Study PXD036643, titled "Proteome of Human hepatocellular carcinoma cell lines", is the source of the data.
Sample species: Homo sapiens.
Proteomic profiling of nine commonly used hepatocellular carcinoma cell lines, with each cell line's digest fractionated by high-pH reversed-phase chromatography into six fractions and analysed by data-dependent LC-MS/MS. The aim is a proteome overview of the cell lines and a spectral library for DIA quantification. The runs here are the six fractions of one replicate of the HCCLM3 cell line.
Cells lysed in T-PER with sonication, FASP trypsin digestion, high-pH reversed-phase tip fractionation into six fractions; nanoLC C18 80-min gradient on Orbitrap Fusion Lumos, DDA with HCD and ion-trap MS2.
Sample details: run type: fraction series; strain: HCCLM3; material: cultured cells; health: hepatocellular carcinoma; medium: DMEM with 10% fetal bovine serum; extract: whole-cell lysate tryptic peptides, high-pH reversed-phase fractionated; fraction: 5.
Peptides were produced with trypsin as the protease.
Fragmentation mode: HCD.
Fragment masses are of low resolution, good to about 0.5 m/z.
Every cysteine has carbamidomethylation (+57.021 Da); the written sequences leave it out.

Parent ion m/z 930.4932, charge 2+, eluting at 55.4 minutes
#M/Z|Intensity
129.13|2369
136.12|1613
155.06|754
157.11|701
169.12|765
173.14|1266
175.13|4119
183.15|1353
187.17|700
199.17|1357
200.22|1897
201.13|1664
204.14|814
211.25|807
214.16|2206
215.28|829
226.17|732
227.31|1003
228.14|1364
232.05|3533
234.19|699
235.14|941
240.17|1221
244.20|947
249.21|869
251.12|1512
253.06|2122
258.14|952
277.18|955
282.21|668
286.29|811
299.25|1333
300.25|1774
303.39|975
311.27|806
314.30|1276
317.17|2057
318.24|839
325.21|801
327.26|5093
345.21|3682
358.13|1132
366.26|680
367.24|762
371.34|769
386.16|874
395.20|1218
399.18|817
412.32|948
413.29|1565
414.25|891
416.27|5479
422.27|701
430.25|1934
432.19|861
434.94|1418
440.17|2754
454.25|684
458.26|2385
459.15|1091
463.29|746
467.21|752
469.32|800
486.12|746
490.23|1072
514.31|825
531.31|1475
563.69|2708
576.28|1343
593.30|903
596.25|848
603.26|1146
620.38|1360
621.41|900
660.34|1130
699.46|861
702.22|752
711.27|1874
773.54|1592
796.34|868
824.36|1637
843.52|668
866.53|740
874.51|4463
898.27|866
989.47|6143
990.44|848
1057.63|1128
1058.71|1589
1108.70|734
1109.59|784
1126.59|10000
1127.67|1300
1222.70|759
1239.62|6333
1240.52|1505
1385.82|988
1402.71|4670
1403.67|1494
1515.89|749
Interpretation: SGSLLYLHDTLEDIKR (prob. 0.99)
Formula: C82H134N22O27; Theoretical neutral mass: 1858.9789 Da; Explained intensity: 54%; Backbone bonds with an ion: 12 of 15; Source protein: Deubiquitinating protein VCPIP1 (VCPIP1, Q96JH7); Location: 185-200; Residues whose order the peaks leave open: S1-S3, I14-K15
Peak labels:
  136.12 imm(Y)
  157.11 y1-H2O
  175.13 y1
  204.14 a3
  214.16 b3-H2O
  232.05 b3
  317.17 a4
  327.26 b4-H2O
  345.21 b4
  416.27 y3
  430.25 a5
  440.17 b5-H2O
  458.26 b5
  514.31 y4-NH3
  531.31 y4
  593.30 a6
  603.26 b6-H2O
  620.38 y10++
  660.34 y5
  773.54 y6
  874.51 y7
  989.47 y8
  990.44 y8 13C
  1108.70 y9-H2O
  1109.59 y9-NH3
  1126.59 y9
  1127.67 y9 13C
  1222.70 y10-NH3
  1239.62 y10
  1240.52 y10 13C
  1402.71 y11
  1403.67 y11 13C
  1515.89 y12